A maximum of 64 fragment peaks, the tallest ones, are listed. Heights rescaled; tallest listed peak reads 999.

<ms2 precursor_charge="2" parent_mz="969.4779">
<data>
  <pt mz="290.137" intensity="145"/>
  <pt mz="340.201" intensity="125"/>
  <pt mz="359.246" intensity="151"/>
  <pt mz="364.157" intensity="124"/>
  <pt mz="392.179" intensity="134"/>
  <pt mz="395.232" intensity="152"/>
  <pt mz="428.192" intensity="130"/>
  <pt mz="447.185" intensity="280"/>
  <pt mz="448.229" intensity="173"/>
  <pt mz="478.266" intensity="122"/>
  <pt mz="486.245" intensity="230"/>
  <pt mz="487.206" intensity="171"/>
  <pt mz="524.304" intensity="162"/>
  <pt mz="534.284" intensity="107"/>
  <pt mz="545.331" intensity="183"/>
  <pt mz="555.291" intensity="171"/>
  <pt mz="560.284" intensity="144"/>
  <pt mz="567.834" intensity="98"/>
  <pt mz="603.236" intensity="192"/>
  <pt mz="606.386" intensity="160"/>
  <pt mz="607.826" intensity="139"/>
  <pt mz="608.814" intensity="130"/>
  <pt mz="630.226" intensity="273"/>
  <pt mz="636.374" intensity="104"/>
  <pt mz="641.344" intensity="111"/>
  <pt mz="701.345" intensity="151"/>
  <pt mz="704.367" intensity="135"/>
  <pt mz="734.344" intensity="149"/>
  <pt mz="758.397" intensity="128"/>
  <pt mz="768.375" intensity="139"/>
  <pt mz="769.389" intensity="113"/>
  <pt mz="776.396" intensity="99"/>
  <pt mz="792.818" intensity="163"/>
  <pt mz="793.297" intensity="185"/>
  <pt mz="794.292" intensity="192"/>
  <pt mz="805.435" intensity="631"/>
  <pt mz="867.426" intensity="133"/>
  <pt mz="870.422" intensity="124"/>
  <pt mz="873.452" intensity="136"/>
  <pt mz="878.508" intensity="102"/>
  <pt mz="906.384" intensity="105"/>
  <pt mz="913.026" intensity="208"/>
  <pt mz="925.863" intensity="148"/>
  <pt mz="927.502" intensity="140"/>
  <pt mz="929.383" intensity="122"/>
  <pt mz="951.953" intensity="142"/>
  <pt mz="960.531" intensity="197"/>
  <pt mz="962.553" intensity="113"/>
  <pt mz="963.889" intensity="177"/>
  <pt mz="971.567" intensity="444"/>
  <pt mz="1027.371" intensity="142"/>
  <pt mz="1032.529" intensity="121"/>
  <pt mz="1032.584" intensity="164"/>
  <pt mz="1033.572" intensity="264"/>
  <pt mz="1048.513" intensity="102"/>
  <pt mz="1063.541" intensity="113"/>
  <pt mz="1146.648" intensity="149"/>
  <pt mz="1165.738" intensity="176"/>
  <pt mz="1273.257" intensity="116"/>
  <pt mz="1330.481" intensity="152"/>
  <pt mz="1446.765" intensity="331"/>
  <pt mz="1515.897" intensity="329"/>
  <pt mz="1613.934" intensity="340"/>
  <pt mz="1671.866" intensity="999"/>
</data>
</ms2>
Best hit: CYPEHYIAGVPYGELVK, probability 70%
Neutral mass: 1936.941 Da
Peaks accounted for:
447.185 int PYGE
545.331 y5
630.226 b5
793.297 b6
805.435 y7
906.384 b7
1032.584 y10
1671.866 y15

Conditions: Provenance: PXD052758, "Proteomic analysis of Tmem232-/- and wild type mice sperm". This one is from Mus musculus. Digested with trypsin. The measurements were made on timsTOF Pro. Peaks come from MaxQuant's processed lists, in which most multiply charged fragments are given as 1+.